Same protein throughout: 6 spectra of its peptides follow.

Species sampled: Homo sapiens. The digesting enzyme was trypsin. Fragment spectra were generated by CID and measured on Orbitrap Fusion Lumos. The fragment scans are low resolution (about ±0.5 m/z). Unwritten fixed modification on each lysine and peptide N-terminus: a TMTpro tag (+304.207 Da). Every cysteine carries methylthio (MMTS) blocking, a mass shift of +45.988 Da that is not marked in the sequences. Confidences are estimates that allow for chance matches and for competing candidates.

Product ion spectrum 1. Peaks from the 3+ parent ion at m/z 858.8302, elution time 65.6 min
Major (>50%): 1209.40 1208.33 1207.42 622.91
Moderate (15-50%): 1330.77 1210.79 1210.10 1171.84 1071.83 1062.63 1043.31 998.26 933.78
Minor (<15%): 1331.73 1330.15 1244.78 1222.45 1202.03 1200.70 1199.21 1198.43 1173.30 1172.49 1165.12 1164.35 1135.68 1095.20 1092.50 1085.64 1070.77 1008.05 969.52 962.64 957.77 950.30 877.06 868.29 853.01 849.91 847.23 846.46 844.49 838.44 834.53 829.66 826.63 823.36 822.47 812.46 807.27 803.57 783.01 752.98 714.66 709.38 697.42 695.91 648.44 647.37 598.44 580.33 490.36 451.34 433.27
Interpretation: QGPPQKPYTFLEEK (secure)
Labelled peaks:
433.27,b1
451.34,y1
490.36,b2
580.33,y2
622.91,b6++
709.38,y3
752.98,b8++
803.57,b9++
812.46,b5
822.47,y4
823.36,y4 isotope
853.01,parent-H2O+++
877.06,b10++
933.78,b11++
969.52,y5
998.26,b12++
1043.31,y12++
1062.63,b13++ or y13-H2O++
1071.83,y13++
1244.78,b6
1330.77,y8
1331.73,y8 isotope

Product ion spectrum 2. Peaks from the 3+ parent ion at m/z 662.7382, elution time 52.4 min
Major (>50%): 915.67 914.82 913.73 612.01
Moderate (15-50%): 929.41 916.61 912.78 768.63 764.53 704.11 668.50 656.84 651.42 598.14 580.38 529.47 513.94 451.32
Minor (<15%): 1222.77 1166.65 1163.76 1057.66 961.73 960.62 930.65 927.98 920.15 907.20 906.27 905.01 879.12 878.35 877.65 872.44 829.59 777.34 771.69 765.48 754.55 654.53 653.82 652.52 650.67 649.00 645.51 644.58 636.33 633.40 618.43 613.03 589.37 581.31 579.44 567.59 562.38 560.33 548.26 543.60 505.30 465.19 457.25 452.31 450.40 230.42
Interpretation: RVPSAGGPPVLAEK (secure)
Labelled peaks:
451.32,y1
452.31,y1 isotope
513.94,b8++
529.47,y7++
560.33,b2
562.38,b9++ or y2-H2O
580.38,y2
581.31,y2 isotope
612.01,b10++
633.40,y3-H2O
651.42,y3
652.52,y3 isotope
668.50,b11++
704.11,b12++
764.53,y4
765.48,y4 isotope
768.63,b13++
872.44,b6
960.62,y6
961.73,y6 isotope
1057.66,y7
1222.77,b10

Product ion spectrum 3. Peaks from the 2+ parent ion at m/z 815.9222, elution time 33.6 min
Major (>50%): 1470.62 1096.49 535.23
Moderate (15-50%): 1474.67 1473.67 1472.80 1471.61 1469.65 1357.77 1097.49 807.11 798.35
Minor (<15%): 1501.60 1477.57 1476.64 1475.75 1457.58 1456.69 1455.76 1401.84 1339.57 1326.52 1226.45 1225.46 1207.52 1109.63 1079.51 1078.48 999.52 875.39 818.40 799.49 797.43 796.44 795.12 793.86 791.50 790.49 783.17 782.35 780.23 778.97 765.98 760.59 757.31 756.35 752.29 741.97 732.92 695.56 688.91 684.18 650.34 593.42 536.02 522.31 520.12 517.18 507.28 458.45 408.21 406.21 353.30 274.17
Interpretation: TEPGEGPQQEVR (secure)
Labelled peaks:
274.17,y2
406.21,b1
507.28,a2
517.18,b2-H2O
535.23,b2
756.35,y6
757.31,y6 isotope
790.49,a5
796.44,y7-NH3
807.11,parent-H2O++
818.40,b5
875.39,b6
999.52,y9
1078.48,y10-H2O
1079.51,y10-NH3
1096.49,y10
1097.49,y10 isotope
1207.52,y11-H2O
1225.46,y11
1226.45,y11 isotope
1339.57,b10-H2O
1357.77,b10
1456.69,b11
1457.58,b11 isotope

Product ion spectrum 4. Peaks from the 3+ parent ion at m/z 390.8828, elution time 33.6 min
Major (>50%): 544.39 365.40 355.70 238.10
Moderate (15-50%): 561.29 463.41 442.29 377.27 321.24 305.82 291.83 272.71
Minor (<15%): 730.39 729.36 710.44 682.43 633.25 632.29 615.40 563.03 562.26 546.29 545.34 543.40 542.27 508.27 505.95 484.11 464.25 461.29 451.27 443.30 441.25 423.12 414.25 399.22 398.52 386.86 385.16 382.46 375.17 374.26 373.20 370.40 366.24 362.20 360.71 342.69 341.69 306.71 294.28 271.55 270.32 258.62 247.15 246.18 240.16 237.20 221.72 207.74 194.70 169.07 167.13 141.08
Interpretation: HPAWEAR (probable)
Labelled peaks:
221.72,b1++
246.18,y2
270.32,b2++
305.82,b3++
365.40,y6++
414.25,a1
442.29,b1
443.30,b1 isotope
463.41,b5++
561.29,y4
562.26,y4 isotope
632.29,y5

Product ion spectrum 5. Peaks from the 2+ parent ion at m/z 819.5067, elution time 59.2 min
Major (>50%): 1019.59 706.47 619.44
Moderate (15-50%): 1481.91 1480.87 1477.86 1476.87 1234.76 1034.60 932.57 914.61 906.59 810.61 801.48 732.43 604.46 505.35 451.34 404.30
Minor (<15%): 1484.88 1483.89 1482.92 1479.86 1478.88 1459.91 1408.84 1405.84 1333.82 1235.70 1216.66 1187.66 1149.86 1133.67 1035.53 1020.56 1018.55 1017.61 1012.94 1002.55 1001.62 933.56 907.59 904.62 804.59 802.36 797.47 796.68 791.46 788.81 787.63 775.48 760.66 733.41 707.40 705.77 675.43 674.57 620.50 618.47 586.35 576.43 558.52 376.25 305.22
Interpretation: VTVQSLSPAK (secure)
Labelled peaks:
376.25,a1
404.30,b1
451.34,y1
505.35,b2
576.43,a3
586.35,b3-H2O
604.46,b3
619.44,y3
620.50,y3 isotope
706.47,y4
707.40,y4 isotope
732.43,b4
733.41,b4 isotope
791.46,a5
801.48,b5-H2O or y5-H2O
810.61,parent-H2O++
904.62,a6
906.59,y6
907.59,y6 isotope
914.61,b6-H2O
932.57,b6
933.56,b6 isotope
1001.62,b7-H2O
1017.61,y7-NH3
1018.55,y7-NH3 isotope
1019.59,b7
1020.56,b7 isotope
1034.60,y7
1035.53,y7 isotope
1133.67,y8
1187.66,b9
1216.66,y9-H2O
1234.76,y9
1235.70,y9 isotope

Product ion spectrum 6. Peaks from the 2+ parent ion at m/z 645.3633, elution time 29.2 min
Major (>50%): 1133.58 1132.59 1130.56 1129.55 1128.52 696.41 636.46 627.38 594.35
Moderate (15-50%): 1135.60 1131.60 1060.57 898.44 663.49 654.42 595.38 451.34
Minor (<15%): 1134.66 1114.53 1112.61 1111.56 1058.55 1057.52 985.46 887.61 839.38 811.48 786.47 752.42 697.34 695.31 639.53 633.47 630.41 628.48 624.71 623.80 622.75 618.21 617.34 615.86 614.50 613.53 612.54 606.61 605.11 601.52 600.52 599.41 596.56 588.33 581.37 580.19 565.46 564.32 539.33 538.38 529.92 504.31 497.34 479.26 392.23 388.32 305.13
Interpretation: SSDTGSK (secure)
Labelled peaks:
392.23,b1
451.34,y1
479.26,b2
538.38,y2
594.35,b3
595.38,y3
636.46,parent-H2O++
695.31,b4
696.41,y4
697.34,y4 isotope
752.42,b5
811.48,y5
839.38,b6
898.44,y6

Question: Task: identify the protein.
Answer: Striated muscle preferentially expressed protein kinase (SPEG, Q15772).